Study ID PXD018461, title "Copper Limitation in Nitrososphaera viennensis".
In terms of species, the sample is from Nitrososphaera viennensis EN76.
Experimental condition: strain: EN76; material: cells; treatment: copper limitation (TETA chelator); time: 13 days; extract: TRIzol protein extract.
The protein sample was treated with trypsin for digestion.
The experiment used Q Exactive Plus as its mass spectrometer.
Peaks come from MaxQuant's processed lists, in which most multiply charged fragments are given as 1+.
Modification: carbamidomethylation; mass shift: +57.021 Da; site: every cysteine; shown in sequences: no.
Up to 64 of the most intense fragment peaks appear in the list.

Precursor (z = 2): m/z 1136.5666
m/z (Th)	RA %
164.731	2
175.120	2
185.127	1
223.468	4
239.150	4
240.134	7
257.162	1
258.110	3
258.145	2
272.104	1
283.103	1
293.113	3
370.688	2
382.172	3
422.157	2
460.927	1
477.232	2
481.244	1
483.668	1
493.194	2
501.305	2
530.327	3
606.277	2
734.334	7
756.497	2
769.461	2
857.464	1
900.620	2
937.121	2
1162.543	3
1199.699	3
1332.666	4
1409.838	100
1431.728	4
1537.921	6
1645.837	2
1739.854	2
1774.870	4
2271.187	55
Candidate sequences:
* ANGGVVEDVVAVVNRMEGAEEK, probability 0.90
PTMs: none
Chemical formula: C94H158N28O35S
Error: +0.9 ppm
Intensity explained: 10%
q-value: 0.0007
Residues the ladder does not order: A1-V6, D8-V9, A11-V12, V13-E17, G18-K22
Explained peaks: 258.145 y2-H2O | 283.103 b4-NH3 | 382.172 b5-NH3 | 481.244 b6-NH3 | 1162.543 y10 | 1332.666 y12 | 1431.728 y13 | 1645.837 y15 | 1739.854 b17 | 1774.870 y16